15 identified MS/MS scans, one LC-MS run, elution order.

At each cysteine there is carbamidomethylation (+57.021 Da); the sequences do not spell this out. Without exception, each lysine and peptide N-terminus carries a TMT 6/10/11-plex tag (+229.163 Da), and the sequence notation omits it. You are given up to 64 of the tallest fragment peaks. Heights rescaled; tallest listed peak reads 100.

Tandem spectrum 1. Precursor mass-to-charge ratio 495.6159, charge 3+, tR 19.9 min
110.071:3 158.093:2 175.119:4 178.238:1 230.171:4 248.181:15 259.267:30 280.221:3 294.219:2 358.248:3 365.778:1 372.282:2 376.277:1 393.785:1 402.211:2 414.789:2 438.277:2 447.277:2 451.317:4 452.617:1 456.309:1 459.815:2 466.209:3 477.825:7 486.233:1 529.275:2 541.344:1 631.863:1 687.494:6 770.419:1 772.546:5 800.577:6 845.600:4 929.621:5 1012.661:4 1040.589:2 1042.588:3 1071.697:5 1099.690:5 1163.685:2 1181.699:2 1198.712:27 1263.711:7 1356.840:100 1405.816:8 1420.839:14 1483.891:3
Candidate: KQITM[Oxidation]SM[Oxidation]R
ID confidence: fairly confident
Calculated mass: 1483.8257 Da; Explained intensity: 14%; From protein: Sensor histidine kinase MalK (malK, O05250); Measured neutral mass: 1483.826 Da
Explained peaks:
  158.093 y1-NH3
  175.119 y1
  230.171 tag ion
  294.219 b1^2+
  358.248 b2^2+
  414.789 b3^2+
  456.309 b4-H2O^2+
  687.494 a2
  800.577 a3
  929.621 b4
  1012.661 b5-CH4SO
  1099.690 b6-CH4SO
  1163.685 b6

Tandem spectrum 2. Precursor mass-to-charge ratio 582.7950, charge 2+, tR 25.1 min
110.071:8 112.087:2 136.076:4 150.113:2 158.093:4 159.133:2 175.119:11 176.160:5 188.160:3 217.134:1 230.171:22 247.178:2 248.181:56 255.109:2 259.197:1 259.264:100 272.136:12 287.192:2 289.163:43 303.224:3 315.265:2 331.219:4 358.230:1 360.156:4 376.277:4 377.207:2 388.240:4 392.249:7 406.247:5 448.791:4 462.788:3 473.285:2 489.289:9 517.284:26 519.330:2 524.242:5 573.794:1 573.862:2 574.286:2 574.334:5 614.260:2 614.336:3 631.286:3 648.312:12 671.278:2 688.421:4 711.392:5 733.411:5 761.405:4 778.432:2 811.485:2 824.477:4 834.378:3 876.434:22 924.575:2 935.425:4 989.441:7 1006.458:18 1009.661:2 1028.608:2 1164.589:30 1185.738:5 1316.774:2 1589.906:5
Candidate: TGEPFDNR
ID confidence: confident
Calculated mass: 1163.5774 Da; Explained intensity: 43%; From protein: DNA-directed RNA polymerase subunit beta (rpoB, P37870); Measured neutral mass: 1163.575 Da
Explained peaks:
  112.087 immonium R-NH3
  158.093 y1-NH3
  175.119 y1
  230.171 tag ion
  272.136 y2-NH3
  289.163 y2
  303.224 a1
  331.219 b1
  360.156 internal PFD
  388.240 b2
  489.289 a3
  517.284 b3
  573.794 precursor-H2O^2+
  574.286 precursor-NH3^2+
  614.336 b4
  631.286 y5-NH3
  648.312 y5
  733.411 a5
  761.405 b5
  834.378 y7
  876.434 b6
  1164.589 precursor

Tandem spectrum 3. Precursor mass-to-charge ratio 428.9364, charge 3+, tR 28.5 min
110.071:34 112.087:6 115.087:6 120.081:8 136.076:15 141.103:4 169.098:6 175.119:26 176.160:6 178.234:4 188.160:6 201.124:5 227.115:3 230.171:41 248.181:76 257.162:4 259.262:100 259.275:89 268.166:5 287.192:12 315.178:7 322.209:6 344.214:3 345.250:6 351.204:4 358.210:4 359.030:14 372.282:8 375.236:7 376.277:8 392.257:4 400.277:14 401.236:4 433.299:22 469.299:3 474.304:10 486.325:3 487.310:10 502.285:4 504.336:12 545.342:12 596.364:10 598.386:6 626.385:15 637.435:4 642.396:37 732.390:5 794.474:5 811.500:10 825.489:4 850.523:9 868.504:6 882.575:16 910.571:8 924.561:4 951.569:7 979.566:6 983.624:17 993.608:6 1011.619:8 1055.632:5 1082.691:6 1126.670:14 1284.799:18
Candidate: GLSRPAVTVR
ID confidence: confident
Calculated mass: 1283.7877 Da; Explained intensity: 37%; From protein: Oligopeptide transport system permease protein OppB (oppB, P24138); Measured neutral mass: 1283.787 Da
Explained peaks:
  112.087 immonium R-NH3
  175.119 y1
  230.171 tag ion
  257.162 y2-NH3
  268.166 internal PAV
  287.192 b1
  322.209 b4^2+
  358.210 y3-NH3
  372.282 a2
  375.236 y3
  400.277 b2
  469.299 b3-H2O
  474.304 y4
  487.310 b3
  545.342 y5
  626.385 b4-NH3
  642.396 y6
  794.474 b6-NH3
  811.500 b6
  868.504 y8-NH3
  882.575 a7
  910.571 b7
  983.624 a8
  993.608 b8-H2O
  1011.619 b8
  1284.799 precursor

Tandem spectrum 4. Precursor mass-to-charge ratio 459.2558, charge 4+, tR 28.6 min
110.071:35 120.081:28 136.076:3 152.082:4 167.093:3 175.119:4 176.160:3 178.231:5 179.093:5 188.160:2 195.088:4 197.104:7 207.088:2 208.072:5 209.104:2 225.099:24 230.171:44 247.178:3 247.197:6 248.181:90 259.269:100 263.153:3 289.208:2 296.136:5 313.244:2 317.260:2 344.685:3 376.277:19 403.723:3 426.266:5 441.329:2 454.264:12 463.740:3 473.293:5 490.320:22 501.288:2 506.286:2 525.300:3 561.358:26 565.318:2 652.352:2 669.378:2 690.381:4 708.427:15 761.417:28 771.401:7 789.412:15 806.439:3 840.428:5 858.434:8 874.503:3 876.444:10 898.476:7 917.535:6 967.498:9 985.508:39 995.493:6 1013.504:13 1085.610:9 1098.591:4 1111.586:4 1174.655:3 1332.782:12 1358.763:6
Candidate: SHAYTSHLFANK
ID confidence: confident
Calculated mass: 1832.9939 Da; Explained intensity: 49%; From protein: Large ribosomal subunit protein bL35 (rpmI, P55874); Measured neutral mass: 1832.994 Da
Explained peaks:
  110.071 immonium H
  120.081 immonium F
  136.076 immonium Y
  230.171 tag ion
  263.153 b3^2+
  289.208 a1
  344.685 b4^2+
  376.277 y1
  426.266 a2
  454.264 b2
  473.293 y2-NH3
  490.320 y2
  525.300 b3
  561.358 y3
  565.318 y8-NH3^2+
  708.427 y4
  761.417 a5
  771.401 b5-H2O
  789.412 b5
  858.434 b6-H2O
  876.444 b6
  985.508 a7
  995.493 b7-H2O
  1013.504 b7

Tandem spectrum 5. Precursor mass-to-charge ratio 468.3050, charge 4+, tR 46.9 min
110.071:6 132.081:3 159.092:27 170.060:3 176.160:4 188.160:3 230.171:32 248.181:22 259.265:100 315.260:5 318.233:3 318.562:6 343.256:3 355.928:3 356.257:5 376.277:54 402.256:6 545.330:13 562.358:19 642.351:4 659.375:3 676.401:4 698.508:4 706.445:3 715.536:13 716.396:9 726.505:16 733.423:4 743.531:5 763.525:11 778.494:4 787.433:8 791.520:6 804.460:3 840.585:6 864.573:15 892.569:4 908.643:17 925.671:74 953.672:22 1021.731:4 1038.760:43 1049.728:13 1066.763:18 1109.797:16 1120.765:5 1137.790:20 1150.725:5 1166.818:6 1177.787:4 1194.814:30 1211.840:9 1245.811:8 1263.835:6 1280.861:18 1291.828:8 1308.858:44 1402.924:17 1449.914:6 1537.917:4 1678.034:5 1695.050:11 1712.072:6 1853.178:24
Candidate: RKPIIAGNWK
ID confidence: confident
Calculated mass: 1869.1921 Da; Explained intensity: 62%; From protein: Triosephosphate isomerase (tpiA, P27876); Measured neutral mass: 1869.191 Da
Explained peaks:
  159.092 immonium W
  230.171 tag ion
  318.562 b4^3+
  356.257 b5^3+
  376.277 y1
  545.330 y2-NH3
  562.358 y2
  659.375 y3-NH3
  676.401 y3
  715.536 a2
  716.396 y4-NH3
  726.505 b2-NH3
  733.423 y4
  743.531 b2
  787.433 y5-NH3
  804.460 y5
  840.585 b3
  925.671 a4
  953.672 b4
  1038.760 a5
  1049.728 b5-NH3
  1066.763 b5
  1109.797 a6
  1120.765 b6-NH3
  1137.790 b6
  1166.818 a7
  1177.787 b7-NH3
  1194.814 b7
  1280.861 a8
  1291.828 b8-NH3
  1308.858 b8

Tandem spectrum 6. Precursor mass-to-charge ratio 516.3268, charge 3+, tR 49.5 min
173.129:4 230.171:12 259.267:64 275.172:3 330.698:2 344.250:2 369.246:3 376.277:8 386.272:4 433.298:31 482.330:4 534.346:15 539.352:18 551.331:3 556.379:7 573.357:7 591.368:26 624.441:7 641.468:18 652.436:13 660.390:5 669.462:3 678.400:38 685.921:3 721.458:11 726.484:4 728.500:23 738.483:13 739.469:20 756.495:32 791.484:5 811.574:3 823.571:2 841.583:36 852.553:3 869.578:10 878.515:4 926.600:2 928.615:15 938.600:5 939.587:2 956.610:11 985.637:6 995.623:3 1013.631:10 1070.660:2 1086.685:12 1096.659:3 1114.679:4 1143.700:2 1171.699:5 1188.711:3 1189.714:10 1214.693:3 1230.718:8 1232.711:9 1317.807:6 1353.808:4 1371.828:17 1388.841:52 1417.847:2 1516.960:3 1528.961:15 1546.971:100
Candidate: RLGISLSGTGK
ID confidence: confident
Calculated mass: 1545.9608 Da; Explained intensity: 68%; From protein: Small ribosomal subunit protein uS4 (rpsD, P21466); Measured neutral mass: 1545.959 Da
Explained peaks:
  230.171 tag ion
  330.698 y5-H2O^2+
  376.277 y1
  386.272 b1
  433.298 y2
  482.330 b2-NH3
  534.346 y3
  539.352 b3-NH3
  556.379 b3
  573.357 y4-H2O
  591.368 y4
  641.468 a4
  652.436 b4-NH3
  660.390 y5-H2O
  669.462 b4
  678.400 y5
  728.500 a5
  738.483 b5-H2O
  739.469 b5-NH3
  756.495 b5
  791.484 y6
  841.583 a6
  852.553 b6-NH3
  869.578 b6
  878.515 y7
  928.615 a7
  938.600 b7-H2O
  939.587 b7-NH3
  956.610 b7
  985.637 a8
  995.623 b8-H2O
  1013.631 b8
  1086.685 a9
  1114.679 b9
  1143.700 y10-H2O
  1171.699 b10
  1546.971 precursor

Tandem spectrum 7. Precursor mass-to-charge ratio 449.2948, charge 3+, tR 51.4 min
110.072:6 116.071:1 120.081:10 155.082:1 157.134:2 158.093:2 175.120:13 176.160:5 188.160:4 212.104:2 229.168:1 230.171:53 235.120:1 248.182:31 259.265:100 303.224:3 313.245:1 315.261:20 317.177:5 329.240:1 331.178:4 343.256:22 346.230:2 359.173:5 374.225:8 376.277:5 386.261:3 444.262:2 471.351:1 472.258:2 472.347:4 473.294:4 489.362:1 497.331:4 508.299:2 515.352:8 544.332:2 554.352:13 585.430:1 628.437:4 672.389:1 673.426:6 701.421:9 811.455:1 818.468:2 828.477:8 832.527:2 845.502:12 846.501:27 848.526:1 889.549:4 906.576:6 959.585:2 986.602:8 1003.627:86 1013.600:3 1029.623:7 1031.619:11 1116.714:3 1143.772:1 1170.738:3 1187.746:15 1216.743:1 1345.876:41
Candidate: IPGGFIKR
ID confidence: confident
Calculated mass: 1344.8647 Da; Explained intensity: 51%; From protein: Polyribonucleotide nucleotidyltransferase (pnp, P50849); Measured neutral mass: 1344.863 Da
Explained peaks:
  120.081 immonium F
  158.093 y1-NH3
  175.120 y1
  212.104 internal PGG
  230.171 tag ion
  315.261 a1
  343.256 b1
  359.173 internal PGGF
  472.258 internal PGGFI
  497.331 b3
  515.352 y2-NH3
  554.352 b4
  628.437 y3-NH3
  673.426 a5
  701.421 b5
  832.527 y5-NH3
  889.549 y6-NH3
  906.576 y6
  986.602 y7-NH3
  1003.627 y7
  1345.876 precursor

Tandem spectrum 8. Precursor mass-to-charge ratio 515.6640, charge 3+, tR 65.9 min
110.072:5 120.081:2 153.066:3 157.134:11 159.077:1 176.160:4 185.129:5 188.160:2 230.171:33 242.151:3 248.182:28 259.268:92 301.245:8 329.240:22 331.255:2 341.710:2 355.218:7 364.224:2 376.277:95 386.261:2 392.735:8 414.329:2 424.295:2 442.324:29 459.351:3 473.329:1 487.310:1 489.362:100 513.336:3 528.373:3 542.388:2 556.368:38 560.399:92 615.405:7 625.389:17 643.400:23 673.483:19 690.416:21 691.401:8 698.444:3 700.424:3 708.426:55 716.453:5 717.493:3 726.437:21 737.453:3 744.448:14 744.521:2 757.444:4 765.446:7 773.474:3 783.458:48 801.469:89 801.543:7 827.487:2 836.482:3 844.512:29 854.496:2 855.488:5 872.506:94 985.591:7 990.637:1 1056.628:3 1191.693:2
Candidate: VLNSTGALALK
ID confidence: confident
Calculated mass: 1543.9703 Da; Explained intensity: 75%; From protein: Dihydrolipoyl dehydrogenase (pdhD, P21880); Measured neutral mass: 1543.970 Da
Explained peaks:
  157.134 internal AL-CO
  159.077 internal TG
  185.129 internal AL
  230.171 tag ion
  242.151 internal GAL
  301.245 a1
  329.240 b1
  376.277 y1
  414.329 a2
  442.324 b2
  489.362 y2
  528.373 a3
  542.388 y3-H2O
  556.368 b3
  560.399 y3
  615.405 a4
  625.389 b4-H2O
  643.400 b4
  673.483 y4
  716.453 a5
  726.437 b5-H2O
  744.448 b5
  744.521 y5
  773.474 a6
  783.458 b6-H2O
  801.469 b6
  801.543 y6
  844.512 a7
  854.496 b7-H2O
  855.488 b7-NH3
  872.506 b7
  985.591 b8
  1056.628 b9

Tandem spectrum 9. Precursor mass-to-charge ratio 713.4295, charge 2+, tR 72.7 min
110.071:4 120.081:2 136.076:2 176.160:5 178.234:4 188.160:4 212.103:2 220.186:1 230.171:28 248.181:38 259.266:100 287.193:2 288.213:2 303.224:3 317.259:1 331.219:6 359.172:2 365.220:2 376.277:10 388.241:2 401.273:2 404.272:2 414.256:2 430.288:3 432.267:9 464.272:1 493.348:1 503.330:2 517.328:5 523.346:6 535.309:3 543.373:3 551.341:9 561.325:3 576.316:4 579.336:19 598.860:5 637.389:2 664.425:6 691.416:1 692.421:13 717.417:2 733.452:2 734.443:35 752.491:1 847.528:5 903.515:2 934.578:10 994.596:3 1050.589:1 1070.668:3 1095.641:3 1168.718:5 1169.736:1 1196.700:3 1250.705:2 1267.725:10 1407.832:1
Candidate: TTFLPNFK
ID confidence: confident
Calculated mass: 1424.8433 Da; Explained intensity: 42%; From protein: scyllo-inositol 2-dehydrogenase (NADP(+)) IolU (iolU, O05265); Measured neutral mass: 1424.844 Da
Explained peaks:
  120.081 immonium F
  230.171 tag ion
  303.224 a1
  331.219 b1
  359.172 internal PNF
  376.277 y1
  404.272 a2
  414.256 b2-H2O
  432.267 b2
  523.346 y2
  551.341 a3
  561.325 b3-H2O
  579.336 b3
  637.389 y3
  664.425 a4
  692.421 b4
  717.417 y4-NH3
  734.443 y4
  847.528 y5
  903.515 b6
  994.596 y6
  1050.589 b7
  1095.641 y7

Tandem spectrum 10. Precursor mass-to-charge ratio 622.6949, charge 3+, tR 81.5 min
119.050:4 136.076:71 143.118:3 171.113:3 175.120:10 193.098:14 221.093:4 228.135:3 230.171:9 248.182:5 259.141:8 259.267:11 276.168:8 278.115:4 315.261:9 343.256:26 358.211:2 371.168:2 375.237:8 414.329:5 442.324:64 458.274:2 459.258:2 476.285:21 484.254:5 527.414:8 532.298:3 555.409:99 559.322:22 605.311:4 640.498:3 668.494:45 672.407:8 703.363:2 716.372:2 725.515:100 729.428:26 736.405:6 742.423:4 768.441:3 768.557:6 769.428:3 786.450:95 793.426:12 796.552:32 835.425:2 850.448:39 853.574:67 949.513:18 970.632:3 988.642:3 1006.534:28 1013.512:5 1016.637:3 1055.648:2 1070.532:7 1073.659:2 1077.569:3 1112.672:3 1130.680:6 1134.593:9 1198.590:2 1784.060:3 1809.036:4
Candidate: IVILGAGYGGLM[Oxidation]TVTR
ID confidence: confident
Calculated mass: 1865.0647 Da; Explained intensity: 94%; From protein: NADH dehydrogenase-like protein YumB (yumB, O05267); Measured neutral mass: 1865.063 Da
Explained peaks:
  136.076 immonium Y
  143.118 internal LG-CO
  171.113 internal LG
  175.120 y1
  193.098 internal GY-CO
  221.093 internal GY
  228.135 internal GGL
  230.171 tag ion
  259.141 y2-NH3
  276.168 y2
  278.115 internal GYG
  315.261 a1
  343.256 b1
  358.211 y3-NH3
  375.237 y3
  414.329 a2
  442.324 b2
  458.274 y4-H2O
  459.258 y4-NH3
  476.285 y4
  527.414 a3
  555.409 b3
  559.322 y5-CH4SO
  605.311 y5-H2O
  640.498 a4
  668.494 b4
  672.407 y6-CH4SO
  725.515 b5
  729.428 y7-CH4SO
  736.405 y6
  768.557 a6
  786.450 y8-CH4SO
  793.426 y7
  796.552 b6
  850.448 y8
  853.574 b7
  949.513 y9-CH4SO
  988.642 a8
  1006.534 y10-CH4SO
  1013.512 y9
  1016.637 b8
  1055.648 b9-H2O
  1070.532 y10
  1073.659 b9
  1077.569 y11-CH4SO
  1112.672 b10-H2O
  1130.680 b10
  1134.593 y12-CH4SO
  1198.590 y12

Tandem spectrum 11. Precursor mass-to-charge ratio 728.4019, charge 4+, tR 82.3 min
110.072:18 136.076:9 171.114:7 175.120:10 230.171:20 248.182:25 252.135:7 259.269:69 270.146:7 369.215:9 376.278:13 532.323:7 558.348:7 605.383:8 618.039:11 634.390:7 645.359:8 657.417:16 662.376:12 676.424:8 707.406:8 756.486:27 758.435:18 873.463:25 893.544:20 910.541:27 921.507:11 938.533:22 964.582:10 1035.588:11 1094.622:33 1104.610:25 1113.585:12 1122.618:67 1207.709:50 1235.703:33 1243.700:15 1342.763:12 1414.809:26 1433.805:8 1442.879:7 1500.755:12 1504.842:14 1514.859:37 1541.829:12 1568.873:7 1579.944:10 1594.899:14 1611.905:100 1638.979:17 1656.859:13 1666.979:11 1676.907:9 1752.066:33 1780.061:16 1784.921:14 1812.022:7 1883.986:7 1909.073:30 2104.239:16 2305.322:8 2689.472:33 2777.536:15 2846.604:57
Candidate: FRELYPSIPTAVITRPNFGM[Oxidation]LSR
ID confidence: fairly confident
Calculated mass: 2909.5789 Da; Explained intensity: 49%; From protein: Putative glycerophosphodiester phosphodiesterase YhdW (yhdW, O07592); Measured neutral mass: 2909.578 Da
Explained peaks:
  136.076 immonium Y
  175.120 y1
  230.171 tag ion
  252.135 internal PTA-H2O
  270.146 internal PTA
  369.215 internal PTAV
  634.390 a3
  645.359 b3-NH3
  873.463 y8-CH4SO
  910.541 a5
  921.507 b5-NH3
  938.533 b5
  1035.588 b6
  1094.622 a7
  1104.610 b7-H2O
  1122.618 b7
  1207.709 a8
  1235.703 b8
  1243.700 y11-CH4SO
  1342.763 y12-CH4SO
  1433.805 b10
  1504.842 b11
  1514.859 y14-CH4SO
  1611.905 y15-CH4SO
  1812.022 y17-CH4SO
  1909.073 y18-CH4SO

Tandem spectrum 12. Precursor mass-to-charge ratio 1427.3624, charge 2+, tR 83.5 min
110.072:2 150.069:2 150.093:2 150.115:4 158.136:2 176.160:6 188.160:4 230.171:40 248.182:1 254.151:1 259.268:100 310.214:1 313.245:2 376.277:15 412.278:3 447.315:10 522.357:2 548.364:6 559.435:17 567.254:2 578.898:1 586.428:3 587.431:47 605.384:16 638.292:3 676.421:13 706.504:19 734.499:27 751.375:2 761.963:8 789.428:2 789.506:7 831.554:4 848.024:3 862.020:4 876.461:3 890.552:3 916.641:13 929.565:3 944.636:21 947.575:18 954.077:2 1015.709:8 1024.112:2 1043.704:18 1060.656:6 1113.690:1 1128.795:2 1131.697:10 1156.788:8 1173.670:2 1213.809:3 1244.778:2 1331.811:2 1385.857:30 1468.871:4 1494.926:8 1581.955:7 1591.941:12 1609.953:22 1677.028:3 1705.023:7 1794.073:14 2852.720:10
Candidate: KFPLVLGGDHSIAIGTLAGTAK
ID confidence: confident
Calculated mass: 2852.7096 Da; Explained intensity: 71%; From protein: Arginase (rocF, P39138); Measured neutral mass: 2852.710 Da
Explained peaks:
  110.072 immonium H
  230.171 tag ion
  310.214 internal PLV
  376.277 y1
  447.315 y2
  548.364 y3
  559.435 a1
  587.431 b1
  605.384 y4
  676.421 y5
  706.504 a2
  734.499 b2
  789.506 y6
  831.554 b3
  862.020 b12^2+
  890.552 y7
  916.641 a4
  929.565 y8-H2O
  944.636 b4
  947.575 y8
  954.077 b14^2+
  1015.709 a5
  1024.112 b16-H2O^2+
  1043.704 b5
  1060.656 y9
  1113.690 y10-H2O
  1128.795 a6
  1131.697 y10
  1156.788 b6
  1213.809 b7
  1244.778 y11
  1331.811 y12
  1385.857 b9
  1468.871 y13
  1581.955 a11
  1591.941 b11-H2O
  1609.953 b11
  1705.023 b12-H2O
  1794.073 b13

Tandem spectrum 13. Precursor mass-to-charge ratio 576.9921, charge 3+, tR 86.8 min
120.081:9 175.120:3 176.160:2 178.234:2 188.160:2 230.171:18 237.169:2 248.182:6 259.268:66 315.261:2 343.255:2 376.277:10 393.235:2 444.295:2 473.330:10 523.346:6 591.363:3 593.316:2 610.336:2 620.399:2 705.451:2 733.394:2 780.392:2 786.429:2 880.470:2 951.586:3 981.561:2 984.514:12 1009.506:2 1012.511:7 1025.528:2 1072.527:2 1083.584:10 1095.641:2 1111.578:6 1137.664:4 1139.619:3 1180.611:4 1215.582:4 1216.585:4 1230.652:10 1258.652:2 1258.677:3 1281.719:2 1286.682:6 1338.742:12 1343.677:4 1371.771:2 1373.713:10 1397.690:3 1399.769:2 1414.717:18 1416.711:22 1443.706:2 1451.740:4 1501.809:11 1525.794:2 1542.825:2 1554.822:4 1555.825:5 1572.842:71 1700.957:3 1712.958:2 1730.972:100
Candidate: FTDRFELFIVGR
ID confidence: fairly confident
Calculated mass: 1727.9562 Da; Explained intensity: 7%; From protein: Lysine--tRNA ligase (lysS, P37477); Measured neutral mass: 1727.954 Da
Explained peaks:
  120.081 immonium F
  175.120 y1
  230.171 tag ion
  444.295 y4
  591.363 y5
  593.316 b3
  1025.528 b6

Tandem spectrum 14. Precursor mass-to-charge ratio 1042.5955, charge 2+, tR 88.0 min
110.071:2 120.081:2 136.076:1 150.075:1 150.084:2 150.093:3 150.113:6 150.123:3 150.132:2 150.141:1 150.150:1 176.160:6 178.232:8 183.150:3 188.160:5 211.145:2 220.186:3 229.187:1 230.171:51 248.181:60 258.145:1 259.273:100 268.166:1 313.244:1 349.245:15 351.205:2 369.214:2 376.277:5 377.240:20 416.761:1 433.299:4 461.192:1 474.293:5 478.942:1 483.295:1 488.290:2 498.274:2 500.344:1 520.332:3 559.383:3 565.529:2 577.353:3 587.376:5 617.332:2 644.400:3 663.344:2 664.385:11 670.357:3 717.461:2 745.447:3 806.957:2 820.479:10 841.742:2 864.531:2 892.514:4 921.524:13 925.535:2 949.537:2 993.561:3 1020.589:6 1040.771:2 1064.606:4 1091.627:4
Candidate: FPLGTFTAVTGVSGSGK
ID confidence: confident
Calculated mass: 2083.1719 Da; Explained intensity: 43%; From protein: UvrABC system protein A (uvrA, O34863); Measured neutral mass: 2083.176 Da
Explained peaks:
  120.081 immonium F
  230.171 tag ion
  258.145 internal VTG
  268.166 internal PLG
  349.245 a1
  369.214 internal PLGT
  376.277 y1
  377.240 b1
  433.299 y2
  474.293 b2
  520.332 y3
  559.383 a3
  577.353 y4
  587.376 b3
  617.332 internal PLGTFT
  644.400 b4
  664.385 y5
  745.447 b5
  820.479 y7
  892.514 b6
  921.524 y8
  993.561 b7
  1020.589 y9
  1064.606 b8
  1091.627 y10

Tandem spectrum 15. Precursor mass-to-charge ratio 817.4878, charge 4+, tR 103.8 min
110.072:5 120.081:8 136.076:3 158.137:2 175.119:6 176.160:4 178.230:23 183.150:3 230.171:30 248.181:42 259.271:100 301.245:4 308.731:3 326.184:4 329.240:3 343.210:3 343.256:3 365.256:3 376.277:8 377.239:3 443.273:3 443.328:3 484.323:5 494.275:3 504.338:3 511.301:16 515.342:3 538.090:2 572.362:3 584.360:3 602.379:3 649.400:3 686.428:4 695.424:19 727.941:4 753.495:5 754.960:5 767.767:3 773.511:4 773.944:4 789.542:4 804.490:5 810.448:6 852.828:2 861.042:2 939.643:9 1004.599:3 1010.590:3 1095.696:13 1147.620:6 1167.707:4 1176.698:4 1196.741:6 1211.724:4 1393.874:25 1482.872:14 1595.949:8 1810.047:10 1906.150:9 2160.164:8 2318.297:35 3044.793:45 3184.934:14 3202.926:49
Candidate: M[Oxidation]KSPIQTTGQLVDLIKDAIPAPAR
ID confidence: fairly confident
Calculated mass: 3265.9041 Da; Explained intensity: 29%; From protein: Ribosomal RNA small subunit methyltransferase H (rsmH, Q07876); Measured neutral mass: 3265.922 Da
Explained peaks:
  175.119 y1
  230.171 tag ion
  326.184 y3-NH3
  343.210 y3
  494.275 y5-NH3
  511.301 y5
  584.360 y9^2+
  695.424 y7
  754.960 y12^2+
  773.944 b10^2+
  804.490 y13^2+
  810.448 y8
  861.042 y14^2+
  1095.696 b6-CH4SO
  1167.707 y9
  1196.741 b7-CH4SO
  1393.874 y11
  1482.872 b10-CH4SO
  1810.047 b13-CH4SO
  1906.150 y16

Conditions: The sample comes from Bacillus subtilis PY79. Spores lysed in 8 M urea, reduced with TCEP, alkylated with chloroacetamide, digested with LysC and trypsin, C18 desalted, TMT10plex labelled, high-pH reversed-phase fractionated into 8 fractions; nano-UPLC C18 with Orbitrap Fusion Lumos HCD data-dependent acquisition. Sample conditions: strain: PY79; material: mature spores; extract: high pH reversed-phase peptide fraction; fraction: 8. Digestion of the proteins employed trypsin.